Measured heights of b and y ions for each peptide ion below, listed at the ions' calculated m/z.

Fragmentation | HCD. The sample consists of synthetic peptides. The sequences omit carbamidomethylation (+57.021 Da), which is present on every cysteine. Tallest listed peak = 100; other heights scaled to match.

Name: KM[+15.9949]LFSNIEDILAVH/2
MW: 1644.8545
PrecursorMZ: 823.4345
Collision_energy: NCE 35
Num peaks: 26
156.077 100 y1
255.145 25 y2
276.138 7 b2
326.182 15 y3
389.222 4 b3
425.728 2 b7++
439.266 9 y4
490.250 1 b8++
536.290 3 b4
547.763 7 b9++
552.350 5 y5
604.305 3 b10++
623.322 2 b5
667.377 3 y6
737.365 3 b6
796.420 4 y7
850.449 3 b7
909.504 2 y8
979.492 2 b8
1023.547 2 y9
1094.519 10 b9
1110.579 4 y10
1207.603 6 b10
1257.647 3 y11
1370.731 1 y12
1391.724 1 b12

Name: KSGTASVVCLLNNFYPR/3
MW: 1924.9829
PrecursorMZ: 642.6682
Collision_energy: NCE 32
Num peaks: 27
175.119 19 y1
216.134 2 b2
272.172 65 y2
316.174 2 b7++
365.708 13 b8++
405.698 2 y6++
435.235 41 y3
445.241 6 b5
445.724 14 b9++
462.240 3 y7++
502.266 8 b10++
532.273 13 b6
558.808 2 b11++
582.303 38 y4
631.341 55 b7
672.851 7 b13++
696.346 39 y5
730.409 47 b8
746.385 10 b14++
810.389 100 y6
890.440 38 b9
899.451 4 y16++
923.473 41 y7
1003.524 34 b10
1036.557 17 y8
1116.608 8 b11
1196.588 12 y9

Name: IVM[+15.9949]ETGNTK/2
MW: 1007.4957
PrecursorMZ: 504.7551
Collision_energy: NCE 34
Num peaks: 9
147.113 66 y1
213.160 25 b2
248.160 22 y2
419.225 25 y4
448.213 29 y8++
520.273 39 y5
649.315 56 y6
796.351 100 y7
895.419 31 y8

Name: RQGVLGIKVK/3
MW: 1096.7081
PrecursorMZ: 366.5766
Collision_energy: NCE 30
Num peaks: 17
147.113 21 y1
221.132 1 b4++
244.184 2 y4++
246.181 13 y2
272.694 6 y5++
285.167 14 b2
329.237 5 y6++
342.188 74 b3
374.276 20 y3
441.257 100 b4
476.309 3 b9++
487.360 7 y4
544.382 57 y5
554.341 4 b5
611.362 13 b6
657.466 20 y6
724.446 4 b7

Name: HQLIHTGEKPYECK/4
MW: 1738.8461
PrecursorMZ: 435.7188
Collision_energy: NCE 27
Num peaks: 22
147.113 12 y1
266.125 29 b2
307.143 42 y2
315.180 38 b5++
348.655 75 y5++
365.703 12 b6++
379.209 42 b3
381.209 4 b10+++
394.214 8 b7++
412.702 8 y6++
416.861 25 y10+++
458.735 25 b8++
478.577 8 b12+++
492.293 67 b4
505.734 29 y8++
522.783 25 b9++
531.921 25 b13+++
556.258 100 y9++
599.249 33 y4
624.788 21 y10++
629.352 8 b5
696.302 58 y5

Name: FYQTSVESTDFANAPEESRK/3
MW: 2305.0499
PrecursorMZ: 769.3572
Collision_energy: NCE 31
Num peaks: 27
147.113 9 y1
311.139 21 b2
373.196 19 y6++
390.246 13 y3
408.714 4 y7++
501.254 5 y9++
519.289 11 y4
540.245 6 b4
574.788 8 y10++
632.302 6 y11++
648.331 4 y5
682.826 6 y12++
726.346 23 b6
745.384 100 y6
790.863 22 y14++
816.421 30 y7
840.397 21 y15++
883.913 28 y16++
930.464 45 y8
934.437 40 y17++
998.466 18 y18++
1001.501 34 y9
1148.569 22 y10
1263.596 15 y11
1364.644 10 y12
1451.676 15 y13
1580.719 11 y14

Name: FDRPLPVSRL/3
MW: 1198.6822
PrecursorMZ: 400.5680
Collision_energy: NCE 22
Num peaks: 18
132.102 3 y1
210.106 1 b3++
258.632 3 b4++
263.103 2 b2
286.182 87 y5++
288.203 1 y2
315.174 25 b5++
363.700 26 b6++
375.235 42 y3
413.235 2 b7++
419.204 9 b3
469.301 9 y8++
474.303 46 y4
516.257 8 b4
526.814 34 y9++
571.356 100 y5
629.341 91 b5
684.440 1 y6

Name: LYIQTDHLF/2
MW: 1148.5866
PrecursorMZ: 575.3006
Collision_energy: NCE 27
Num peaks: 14
166.086 53 y1
277.155 76 b2
279.170 5 y2
380.685 3 y6++
390.239 6 b3
416.229 6 y3
437.227 16 y7++
531.256 6 y4
632.304 26 y5
760.362 42 y6
871.431 10 b7
873.446 100 y7
984.515 5 b8
1036.510 24 y8

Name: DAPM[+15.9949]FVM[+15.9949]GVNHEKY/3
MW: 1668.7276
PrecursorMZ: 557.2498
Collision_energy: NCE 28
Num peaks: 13
182.081 33 y1
187.071 33 b2
310.176 11 y2
439.219 6 y3
497.227 11 y8++
546.761 11 y9++
576.278 6 y4
620.295 44 y10++
690.321 17 y5
693.813 28 y11++
742.339 100 y12++
846.410 11 y7
993.446 6 y8

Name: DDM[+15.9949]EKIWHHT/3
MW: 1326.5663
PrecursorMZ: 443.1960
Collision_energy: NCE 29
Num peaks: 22
120.066 29 y1
197.595 5 y3++
231.061 37 b2
257.124 100 y2
290.635 20 y4++
318.121 2 b5++
347.177 19 y5++
378.097 19 b3
394.183 63 y3
411.224 17 y6++
475.746 32 y7++
507.139 14 b4
549.263 45 y8++
580.263 50 y4
604.761 2 b9++
606.777 21 y9++
635.234 4 b5
693.347 19 y5
748.318 7 b6
821.442 4 y6
950.484 1 y7
1071.456 2 b8